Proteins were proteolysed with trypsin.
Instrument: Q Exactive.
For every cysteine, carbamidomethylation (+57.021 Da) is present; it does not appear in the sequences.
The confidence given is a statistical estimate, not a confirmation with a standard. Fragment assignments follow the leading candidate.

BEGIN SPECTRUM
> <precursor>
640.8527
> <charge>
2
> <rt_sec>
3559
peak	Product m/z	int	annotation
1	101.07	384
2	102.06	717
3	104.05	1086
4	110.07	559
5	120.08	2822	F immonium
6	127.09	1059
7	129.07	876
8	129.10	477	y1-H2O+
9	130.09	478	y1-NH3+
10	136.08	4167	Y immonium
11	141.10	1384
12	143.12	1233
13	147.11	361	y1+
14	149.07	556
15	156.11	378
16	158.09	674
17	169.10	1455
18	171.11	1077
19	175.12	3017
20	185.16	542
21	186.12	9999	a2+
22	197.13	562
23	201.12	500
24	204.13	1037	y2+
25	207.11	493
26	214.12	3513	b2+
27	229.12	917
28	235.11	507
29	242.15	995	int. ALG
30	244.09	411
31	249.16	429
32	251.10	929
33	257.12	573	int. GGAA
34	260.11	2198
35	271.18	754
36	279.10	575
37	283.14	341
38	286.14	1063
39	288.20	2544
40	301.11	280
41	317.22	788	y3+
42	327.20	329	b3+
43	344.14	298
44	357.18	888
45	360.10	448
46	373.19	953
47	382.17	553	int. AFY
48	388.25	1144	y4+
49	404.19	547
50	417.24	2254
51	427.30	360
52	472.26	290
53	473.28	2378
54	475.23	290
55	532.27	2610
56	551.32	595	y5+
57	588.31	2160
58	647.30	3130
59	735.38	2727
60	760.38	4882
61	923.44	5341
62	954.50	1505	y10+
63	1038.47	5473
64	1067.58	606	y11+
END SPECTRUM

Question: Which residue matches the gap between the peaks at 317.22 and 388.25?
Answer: The residue mass of alanine (A) is 71.04, which matches the gap of 71.03.

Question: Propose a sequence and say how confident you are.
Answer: NVIGGAAFYALGK (confidence 99%)

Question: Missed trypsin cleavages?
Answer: There are none.

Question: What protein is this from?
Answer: Uncharacterized protein (HMPREF9195_01318, A0AA87NPZ7, Treponema medium), residues 698 to 710.

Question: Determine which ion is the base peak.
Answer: The ion a2+ accounts for m/z 186.12: the first 2 residues (NV), charge 1+, minus CO.